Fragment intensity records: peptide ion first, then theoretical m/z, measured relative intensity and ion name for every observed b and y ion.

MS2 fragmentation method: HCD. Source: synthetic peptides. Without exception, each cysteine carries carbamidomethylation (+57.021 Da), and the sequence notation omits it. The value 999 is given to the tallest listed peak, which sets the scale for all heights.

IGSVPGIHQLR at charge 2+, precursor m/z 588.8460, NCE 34
171.113, 107 b2; 175.119, 150 y1; 258.145, 212 b3; 288.203, 45 y2; 333.706, 13 y5^2; 357.213, 30 b4; 362.217, 35 y6^2; 410.743, 453 y7^2; 416.262, 49 y3; 460.277, 18 y8^2;
553.320, 122 y4; 666.405, 25 y5; 723.426, 88 y6; 820.479, 999 y7; 889.489, 134 b9; 919.547, 32 y8; 1006.579, 29 y9; 1063.601, 57 y10

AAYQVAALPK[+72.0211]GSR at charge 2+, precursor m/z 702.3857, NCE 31
143.081, 48 b2; 175.119, 188 y1; 262.151, 29 y2; 306.145, 172 b3; 319.172, 56 y3; 365.216, 7 y6^2; 400.735, 4 y7^2; 434.203, 205 b4; 436.253, 3 y8^2; 519.289, 23 y4;
533.272, 157 b5; 549.817, 9 y10^2; 604.309, 39 b6; 616.341, 717 y5; 675.346, 79 b7; 729.425, 247 y6; 788.430, 23 b8; 800.462, 473 y7; 871.500, 999 y8; 970.568, 444 y9;
1098.627, 105 y10; 1261.690, 13 y11

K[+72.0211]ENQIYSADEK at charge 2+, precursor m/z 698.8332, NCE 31
147.113, 321 y1; 276.155, 458 y2; 330.166, 575 b2; 391.182, 240 y3; 413.203, 25 y7^2; 424.711, 4 b6^2; 444.209, 318 b3; 462.219, 214 y4; 477.232, 8 y8^2; 549.251, 553 y5;
572.267, 382 b4; 598.775, 12 y10^2; 685.352, 155 b5; 712.315, 999 y6; 825.399, 413 y7; 848.415, 6 b6; 935.447, 38 b7; 953.457, 196 y8; 1006.484, 7 b8; 1067.500, 602 y9;
1121.511, 29 b9; 1196.543, 187 y10; 1250.554, 2 b10

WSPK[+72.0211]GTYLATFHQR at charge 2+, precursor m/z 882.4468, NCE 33
175.119, 370 y1; 274.119, 130 b2; 303.178, 82 y2; 440.236, 128 y3; 587.305, 144 y4; 688.353, 292 y5; 745.891, 629 y12^2; 759.390, 400 y6; 872.474, 350 y7; 1035.537, 317 y8;
1136.585, 150 y9; 1193.606, 999 y10; 1393.722, 202 y11; 1490.775, 287 y12

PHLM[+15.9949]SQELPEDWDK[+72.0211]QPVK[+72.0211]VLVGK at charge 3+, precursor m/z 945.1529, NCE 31
147.113, 705 y1; 204.134, 850 y2; 235.119, 321 b2; 303.203, 259 y3; 348.203, 80 b3; 416.287, 688 y4; 420.189, 15 b7^2; 456.300, 289 y8^2; 515.355, 119 y5; 525.258, 85 b9^2;
620.387, 185 y10^2; 710.329, 274 b6; 715.471, 131 y6; 814.540, 12 y7; 828.454, 12 y13^2; 839.372, 978 b7; 897.904, 75 b14^2; 911.592, 999 y8; 941.501, 50 y15^2; 952.456, 859 b8;
1010.459, 80 b16^2; 1039.651, 174 y9; 1062.565, 33 y17^2; 1178.551, 172 b10; 1239.767, 80 y10; 1293.578, 127 b11; 1354.794, 118 y11; 1540.873, 70 y12; 1922.859, 29 b15

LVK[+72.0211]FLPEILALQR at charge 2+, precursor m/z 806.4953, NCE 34
175.119, 76 y1; 213.160, 33 b2; 303.178, 16 y2; 413.276, 270 b3; 416.262, 21 y3; 470.285, 17 y8^2; 487.299, 24 y4; 560.344, 50 b4; 600.383, 42 y5; 713.467, 58 y6;
842.509, 25 y7; 939.562, 999 y8; 1052.646, 252 y9; 1199.715, 341 y10; 1399.831, 99 y11

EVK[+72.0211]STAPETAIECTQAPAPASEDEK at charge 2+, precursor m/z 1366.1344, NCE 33
391.182, 116 y3; 429.234, 247 b3; 607.257, 284 y5; 688.351, 121 b6; 775.347, 868 y7; 943.437, 999 y9; 1014.474, 333 y10; 1015.494, 154 b9

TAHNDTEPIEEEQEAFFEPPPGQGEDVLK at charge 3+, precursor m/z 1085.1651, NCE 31
147.113, 62 y1; 260.197, 45 y2; 310.151, 31 b3; 359.265, 18 y3; 424.194, 86 b4; 471.748, 145 y9^2; 520.275, 395 y10^2; 539.221, 31 b5; 568.801, 628 y11^2; 633.322, 17 y12^2;
640.269, 31 b6; 683.792, 48 b12^2; 747.821, 50 b13^2; 769.311, 213 b7; 788.415, 58 y7; 812.342, 165 b14^2; 815.909, 16 y15^2; 845.436, 32 y8; 847.861, 107 b15^2; 866.364, 30 b8;
880.430, 35 y16^2; 921.395, 136 b16^2; 942.489, 155 y9; 979.448, 70 b9; 1039.542, 204 y10; 1059.450, 4 b18^2; 1073.502, 93 y19^2; 1108.491, 105 b10; 1136.595, 999 y11; 1194.566, 14 y21^2;
1237.533, 56 b11; 1243.092, 11 y22^2; 1265.637, 80 y12; 1297.570, 11 b23^2; 1366.576, 63 b12; 1412.706, 137 y13; 1415.651, 5 y25^2; 1494.634, 9 b13; 1559.774, 33 y14; 1623.677, 29 b14;
1630.811, 16 y15; 1694.714, 20 b15; 1759.854, 9 y16; 1841.782, 17 b16